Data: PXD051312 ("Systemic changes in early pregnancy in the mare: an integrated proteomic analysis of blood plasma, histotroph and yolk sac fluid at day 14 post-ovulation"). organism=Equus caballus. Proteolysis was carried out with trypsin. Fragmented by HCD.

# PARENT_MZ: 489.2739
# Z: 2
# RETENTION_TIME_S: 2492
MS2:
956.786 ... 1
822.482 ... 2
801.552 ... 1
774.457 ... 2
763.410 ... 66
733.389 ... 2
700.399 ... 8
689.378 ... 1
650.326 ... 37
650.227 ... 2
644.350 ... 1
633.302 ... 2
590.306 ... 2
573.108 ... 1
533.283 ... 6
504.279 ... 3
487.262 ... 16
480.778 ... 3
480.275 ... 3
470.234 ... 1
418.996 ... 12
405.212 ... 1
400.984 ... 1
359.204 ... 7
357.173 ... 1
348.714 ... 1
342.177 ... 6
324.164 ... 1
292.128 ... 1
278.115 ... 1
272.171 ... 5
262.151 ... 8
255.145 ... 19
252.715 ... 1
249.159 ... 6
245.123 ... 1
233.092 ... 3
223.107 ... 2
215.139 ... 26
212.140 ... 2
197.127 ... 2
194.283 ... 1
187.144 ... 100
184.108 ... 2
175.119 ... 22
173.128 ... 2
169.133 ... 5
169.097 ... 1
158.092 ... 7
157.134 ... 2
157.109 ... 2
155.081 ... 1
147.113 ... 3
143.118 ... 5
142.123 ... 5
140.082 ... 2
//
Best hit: TIIYQSPR - very strong, 99%
Modified residues: none; Monoisotopic mass: 976.5342 Da; Mass error: -1.0 ppm; Explained intensity: 75%; Bond coverage: 6 of 7; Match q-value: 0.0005; Protein: Uncharacterized protein (LOC102148236, A0A9L0RG39); Residues the ladder does not order: T1-I2
Interpreted peaks: 187.144 [a2] | 763.410 [y6] | 650.326 [y5] | 215.139 [b2] | 175.119 [y1] | 255.145 [y2-NH3] | 487.262 [y4] | 359.204 [y3] | 158.092 [y1-NH3] | 342.177 [y3-NH3] | 272.171 [y2] | 633.302 [y5-NH3] | 157.109 [y1-H2O] | 197.127 [b2-H2O] | 292.128 [internal YQ] | 405.212 [internal IYQ] | 470.234 [y4-NH3]